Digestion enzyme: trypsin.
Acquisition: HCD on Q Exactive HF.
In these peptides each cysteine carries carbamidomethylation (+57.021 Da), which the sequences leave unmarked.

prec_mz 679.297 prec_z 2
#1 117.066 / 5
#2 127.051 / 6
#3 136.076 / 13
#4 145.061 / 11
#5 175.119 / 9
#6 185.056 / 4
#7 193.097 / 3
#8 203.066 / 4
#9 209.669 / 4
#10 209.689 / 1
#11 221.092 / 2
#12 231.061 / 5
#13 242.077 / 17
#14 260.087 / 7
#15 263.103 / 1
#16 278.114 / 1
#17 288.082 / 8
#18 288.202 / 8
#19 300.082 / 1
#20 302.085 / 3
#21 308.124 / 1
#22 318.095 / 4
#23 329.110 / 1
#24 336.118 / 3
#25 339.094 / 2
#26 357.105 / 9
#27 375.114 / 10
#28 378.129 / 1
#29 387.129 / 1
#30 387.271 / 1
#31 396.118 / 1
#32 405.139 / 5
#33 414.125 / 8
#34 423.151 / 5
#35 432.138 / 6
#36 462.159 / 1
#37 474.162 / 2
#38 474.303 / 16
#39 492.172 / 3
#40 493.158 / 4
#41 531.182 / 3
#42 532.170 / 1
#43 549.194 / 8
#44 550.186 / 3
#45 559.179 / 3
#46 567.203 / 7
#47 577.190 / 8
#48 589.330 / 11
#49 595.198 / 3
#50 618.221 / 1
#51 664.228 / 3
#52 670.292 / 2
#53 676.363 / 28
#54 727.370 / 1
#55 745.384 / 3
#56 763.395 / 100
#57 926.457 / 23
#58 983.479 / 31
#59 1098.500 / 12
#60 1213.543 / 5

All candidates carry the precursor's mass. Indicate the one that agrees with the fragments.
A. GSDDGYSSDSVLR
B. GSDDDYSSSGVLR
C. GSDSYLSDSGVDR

Option: A; peptide: GSDDGYSSDSVLR. Ion matches (b and y): 16 for A, 9 for B and 5 for C.

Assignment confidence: 0.99
Fragment annotation: 175.119 y1; 288.202 y2; 387.271 y3; 474.303 y4; 589.330 y5; 676.363 y6; 763.395 y7; 926.457 y8; 983.479 y9; 1098.500 y10; 1213.543 y11; 145.061 b2; 260.087 b3; 375.114 b4; 432.138 b5; 595.198 b6; 745.384 y7-H2O; 127.051 b2-H2O; 242.077 b3-H2O; 357.105 b4-H2O; 414.125 b5-H2O; 577.190 b6-H2O; 117.066 a2; 567.203 a6; 670.292 precursor-H2O^2+; 185.056 int. SD-H2O; 193.097 int. GY-CO; 203.066 int. SD; 221.092 int. GY; 231.061 int. DD; 288.082 int. DDG; 300.082 int. SDD-H2O; 308.124 int. GYS; 318.095 int. SDD; 336.118 int. DGY; 423.151 int. DGYS; 136.076 Y immonium